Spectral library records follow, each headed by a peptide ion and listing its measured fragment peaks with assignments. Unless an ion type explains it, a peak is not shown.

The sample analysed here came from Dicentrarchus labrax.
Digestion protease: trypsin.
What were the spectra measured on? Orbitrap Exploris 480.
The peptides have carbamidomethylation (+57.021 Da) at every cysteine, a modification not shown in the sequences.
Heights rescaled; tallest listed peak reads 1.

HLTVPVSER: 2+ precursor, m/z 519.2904
158.093/0.011 "y1-NH3"
175.119/0.106 "y1"
197.129/0.018 "VP internal"
215.139/0.011 "LT internal"
223.155/0.616 "a2"
251.150/0.647 "b2"
294.162/0.011 "y5++"
296.197/0.014 "VPV internal"
334.188/0.035 "b3-H2O"
352.198/0.070 "b3"
374.168/0.022 "y3-NH3"
391.195/0.012 "y3"
423.269/0.010 "a4"
433.256/0.066 "b4-H2O"
451.265/0.034 "b4"
510.286/0.110 "parent-H2O++"
570.289/0.058 "y5-NH3"
587.315/0.365 "y5"
686.384/0.122 "y6"
769.418/0.062 "y7-H2O"
787.431/1.000 "y7"
882.498/0.026 "y8-H2O"
900.516/0.337 "y8"
How sure: firm

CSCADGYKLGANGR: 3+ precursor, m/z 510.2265
133.043/0.670 "a1"
136.076/0.341 "imm(Y)"
175.119/0.598 "y1"
220.075/0.306 "a2"
248.070/0.240 "b2"
468.257/0.183 "y9++"
474.244/1.000 "y5"
525.770/0.261 "y10++"
561.285/0.301 "y11++"
587.327/0.764 "y6"
641.305/0.334 "y12++"
684.818/0.319 "y13++"
715.429/0.256 "y7"
How sure: firm

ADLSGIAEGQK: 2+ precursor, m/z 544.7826
129.102/0.154 "y1-H2O"
130.086/0.048 "y1-NH3"
147.113/0.118 "y1"
159.076/0.184 "a2"
173.128/0.096 "LS-CO internal"
187.071/0.307 "b2"
201.088/0.053 "AE internal"
201.123/0.244 "LS internal"
229.118/0.042 "DL internal"
258.144/0.087 "y2-NH3"
272.161/0.030 "a3"
275.171/0.044 "y2"
300.155/0.119 "b3"
315.167/0.031 "y3-NH3"
329.182/0.033 "SGIA internal"
332.193/0.282 "y3"
369.177/0.060 "b4-H2O"
387.188/0.062 "b4"
426.197/0.049 "b5-H2O"
443.229/0.041 "y4-H2O"
444.209/0.064 "b5"
461.235/0.180 "y4"
515.247/0.038 "y5-NH3"
532.272/0.464 "y5"
645.356/0.153 "y6"
702.378/0.683 "y7"
771.400/0.060 "y8-H2O"
789.410/1.000 "y8"
902.493/0.192 "y9"
1017.522/0.045 "y10"
How sure: firm

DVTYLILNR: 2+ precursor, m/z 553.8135
136.075/0.160 "imm(Y)"
175.119/0.138 "y1"
187.107/1.000 "a2"
199.180/0.103 "LI-CO internal"
201.124/0.042 "VT internal"
215.102/0.308 "b2"
227.175/0.045 "LI internal"
237.123/0.328 "TY-CO internal"
265.118/0.145 "TY internal"
272.132/0.052 "y2-NH3"
289.162/0.109 "y2"
298.139/0.234 "b3-H2O"
316.150/0.171 "b3"
378.201/0.067 "TYL internal"
385.220/0.041 "y3-NH3"
402.245/0.240 "y3"
461.201/0.092 "b4-H2O"
515.329/0.473 "y4"
628.413/0.710 "y5"
791.476/0.431 "y6"
892.524/0.608 "y7"
How sure: firm

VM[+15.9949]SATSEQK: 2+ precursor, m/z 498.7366
129.102/0.695 "y1-H2O"
130.086/0.206 "y1-NH3"
147.113/0.364 "y1"
183.112/0.095 "b2-CH4SO"
235.076/0.088 "M[+15.9949]S internal"
247.111/0.245 "b2"
257.161/0.101 "y2-H2O"
258.144/0.129 "y2-NH3"
275.172/0.139 "y2"
366.678/0.074 "y7-H2O++"
386.203/0.070 "y3-H2O"
440.196/0.094 "y8-H2O++"
449.200/0.074 "y8++"
466.739/0.230 "parent-CH4SO++"
491.251/0.114 "y4"
592.293/0.211 "y5"
663.331/0.190 "y6"
732.358/0.134 "y7-H2O"
733.339/0.067 "y7-NH3"
750.364/1.000 "y7"
833.399/0.101 "y8-CH4SO"
897.402/0.179 "y8"
How sure: firm